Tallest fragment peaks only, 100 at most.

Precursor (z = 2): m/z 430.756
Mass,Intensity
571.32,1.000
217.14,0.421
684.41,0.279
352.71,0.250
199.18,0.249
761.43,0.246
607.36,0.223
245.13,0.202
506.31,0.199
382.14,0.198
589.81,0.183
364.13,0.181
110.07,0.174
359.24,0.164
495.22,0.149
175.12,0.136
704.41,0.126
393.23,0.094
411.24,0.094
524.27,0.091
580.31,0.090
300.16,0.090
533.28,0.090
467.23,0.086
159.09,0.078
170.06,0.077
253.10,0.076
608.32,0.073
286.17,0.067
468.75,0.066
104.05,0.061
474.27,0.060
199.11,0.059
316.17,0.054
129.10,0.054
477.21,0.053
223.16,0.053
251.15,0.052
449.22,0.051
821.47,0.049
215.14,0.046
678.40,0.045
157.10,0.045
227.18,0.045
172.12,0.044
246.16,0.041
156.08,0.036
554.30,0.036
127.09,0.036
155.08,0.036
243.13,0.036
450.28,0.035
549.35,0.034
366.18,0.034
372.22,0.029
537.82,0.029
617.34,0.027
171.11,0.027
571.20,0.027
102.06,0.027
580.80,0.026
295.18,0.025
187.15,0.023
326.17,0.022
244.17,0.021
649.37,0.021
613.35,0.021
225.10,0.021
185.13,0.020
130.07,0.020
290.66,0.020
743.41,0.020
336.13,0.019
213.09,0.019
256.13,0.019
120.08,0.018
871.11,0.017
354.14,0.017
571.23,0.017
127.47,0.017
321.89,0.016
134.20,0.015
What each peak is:
175.12  y1
246.16  y2
393.23  y3
506.31  y4
607.36  y5
704.41  y6
352.71  y6++
761.43  y7
157.10  b2
295.18  y5-H2O++
372.22  y7-H2O++
129.10  a2
256.13  int GPT
120.08  imm(F)
Rank 1: VGPTLFAR (confident)
PTMs: none
Molecular formula: C40H65N11O10
Monoisotopic mass: 859.4916 Da
Share of listed intensity explained: 21%
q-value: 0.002
Specificity: one end was not made by the enzyme

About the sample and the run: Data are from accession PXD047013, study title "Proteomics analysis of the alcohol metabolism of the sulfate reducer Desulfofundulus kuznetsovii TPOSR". The sample originates from Desulfofundulus sp. TPOSR. Proteolysis was carried out with trypsin. Spectra were acquired by HCD fragmentation; the instrument was Orbitrap Exploris 480.